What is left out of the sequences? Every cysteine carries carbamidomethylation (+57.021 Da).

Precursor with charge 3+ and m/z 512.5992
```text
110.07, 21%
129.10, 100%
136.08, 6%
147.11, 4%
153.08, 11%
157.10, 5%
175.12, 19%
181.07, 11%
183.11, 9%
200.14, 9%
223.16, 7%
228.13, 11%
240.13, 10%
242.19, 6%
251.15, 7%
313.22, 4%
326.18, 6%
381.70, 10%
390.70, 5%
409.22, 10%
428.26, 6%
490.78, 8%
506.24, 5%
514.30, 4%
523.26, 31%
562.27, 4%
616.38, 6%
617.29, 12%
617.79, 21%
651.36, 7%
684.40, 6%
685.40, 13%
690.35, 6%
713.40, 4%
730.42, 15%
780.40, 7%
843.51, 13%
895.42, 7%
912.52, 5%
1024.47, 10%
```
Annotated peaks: a1 (129.10), b1 (157.10), y1 (175.12), int(QV-28) (200.14), int(QV) (228.13), y5(2+) (326.18), y6-18(2+) (381.70), y6(2+) (390.70), y3 (409.22), y4-17 (506.24), y4 (523.26), y9(2+) (562.27), y10-18(2+) (617.29), y10-17(2+) (617.79), y5 (651.36), y11(2+) (690.35), y6 (780.40), y7 (895.42), y8 (1024.47)
Best candidate: [+43.0058]-LKQVEDEKNSFR [secure]
Modified residues: carbamylation on the N-terminus | Elemental formula: C65H106N20O23 | Precursor error: +1.2 ppm | Intensity explained: 62% | Protein: Myosin-9 (MYH9, P35579) | Residues: 1331-1342 | Observed mass: 1534.776 Da | Stretches of unproven order: K2-Q3, S10-F11

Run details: The analysed material came from Homo sapiens. Recorded for this sample: material: lung tissue; clinical group: lung squamous cell carcinoma tumor; method: label-free LC-MS/MS, Q Exactive, basic reversed-phase fractionation; fraction: bRPLC fraction 03. The sample was digested using trypsin. Fragmentation by HCD.